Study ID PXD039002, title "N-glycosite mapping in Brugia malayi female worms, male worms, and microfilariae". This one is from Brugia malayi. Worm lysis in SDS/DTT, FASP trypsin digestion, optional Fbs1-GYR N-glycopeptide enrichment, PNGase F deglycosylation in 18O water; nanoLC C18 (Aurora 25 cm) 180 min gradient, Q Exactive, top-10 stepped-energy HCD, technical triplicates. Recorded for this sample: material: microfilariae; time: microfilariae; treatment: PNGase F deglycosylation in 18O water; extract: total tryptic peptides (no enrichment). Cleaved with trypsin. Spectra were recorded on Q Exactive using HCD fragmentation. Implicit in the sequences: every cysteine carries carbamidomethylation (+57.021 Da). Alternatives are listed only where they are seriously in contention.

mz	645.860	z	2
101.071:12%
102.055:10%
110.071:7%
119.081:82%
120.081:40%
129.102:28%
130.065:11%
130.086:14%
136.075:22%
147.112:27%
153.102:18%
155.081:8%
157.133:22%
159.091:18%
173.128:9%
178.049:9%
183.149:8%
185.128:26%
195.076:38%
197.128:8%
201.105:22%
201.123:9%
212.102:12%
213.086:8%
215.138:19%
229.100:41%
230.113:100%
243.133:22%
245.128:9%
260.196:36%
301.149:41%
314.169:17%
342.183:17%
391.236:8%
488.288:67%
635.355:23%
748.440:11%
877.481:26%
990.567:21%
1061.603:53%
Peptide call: TQALELFPMLK
Probability: 99%
PTMs: none; Calculated mass: 1289.7053 Da; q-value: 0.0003; Order taken from the database: T1-Q2
Peaks accounted for: 230.113 b2, 488.288 y4, 1061.603 y9, 229.100 internal-PM, 301.149 b3, 120.081 immonium F, 260.196 y2, 129.102 y1-H2O, 147.112 y1, 185.128 internal-AL, 877.481 y7, 635.355 y5, 243.133 internal-LE, 157.133 internal-AL-CO, 201.105 internal-PM-CO, 990.567 y8, 215.138 internal-LE-CO, 342.183 internal-PML, 314.169 internal-ALE, 130.086 y1-NH3, 212.102 b2-H2O, 101.071 immonium Q, 748.440 y6, 102.055 immonium E, 245.128 internal-FP, 213.086 b2-NH3, 391.236 y3